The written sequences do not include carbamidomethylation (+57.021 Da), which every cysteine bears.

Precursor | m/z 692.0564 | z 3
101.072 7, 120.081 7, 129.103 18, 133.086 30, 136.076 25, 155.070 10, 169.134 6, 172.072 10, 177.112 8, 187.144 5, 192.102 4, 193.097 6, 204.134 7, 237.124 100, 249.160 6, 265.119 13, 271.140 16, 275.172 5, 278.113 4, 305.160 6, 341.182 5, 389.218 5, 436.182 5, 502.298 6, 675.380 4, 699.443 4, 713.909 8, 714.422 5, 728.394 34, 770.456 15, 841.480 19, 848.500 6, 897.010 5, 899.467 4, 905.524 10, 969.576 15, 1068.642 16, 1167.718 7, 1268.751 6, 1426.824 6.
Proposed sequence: TYNGVLGTTVVKLPELNAGK [99%]
Modifications: none
Theoretical neutral mass: 2073.1470 Da
Share of listed intensity explained: 75%
Measured neutral mass: 2073.147 Da
Residues the ladder does not order: T1-Y2, G7-T8, P14-E15, G19-K20
Peak labels:
101.072 7 unknown, 120.081 7 unknown, 129.103 18 y1-H2O, 133.086 30 unknown, 136.076 25 Y immonium, 155.070 10 unknown, 169.134 6 unknown, 172.072 10 internal NG, 177.112 8 unknown, 187.144 5 unknown, 192.102 4 unknown, 193.097 6 unknown, 204.134 7 y2, 237.124 100 a2, 249.160 6 unknown, 265.119 13 b2, 271.140 16 internal NGV, 275.172 5 y3, 278.113 4 internal YN, 305.160 6 unknown, 341.182 5 unknown, 389.218 5 y4, 436.182 5 b4, 502.298 6 y5, 675.380 4 unknown, 699.443 4 unknown, 713.909 8 y14 2+, 714.422 5 unknown, 728.394 34 y7, 770.456 15 y15 2+, 841.480 19 y8, 848.500 6 y17 2+, 897.010 5 y18-NH3 2+, 899.467 4 unknown, 905.524 10 y18 2+, 969.576 15 y9, 1068.642 16 y10, 1167.718 7 y11, 1268.751 6 y12, 1426.824 6 y14.

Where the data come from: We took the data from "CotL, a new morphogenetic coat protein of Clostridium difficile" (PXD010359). Sample from Clostridioides difficile 630. Conditions of this sample: strain: 630; material: spores; extract: total spore proteins, urea 8 M. The peptides come from proteins digested with trypsin. The mass spectrometer used was Q Exactive HF, with HCD as the fragmentation method.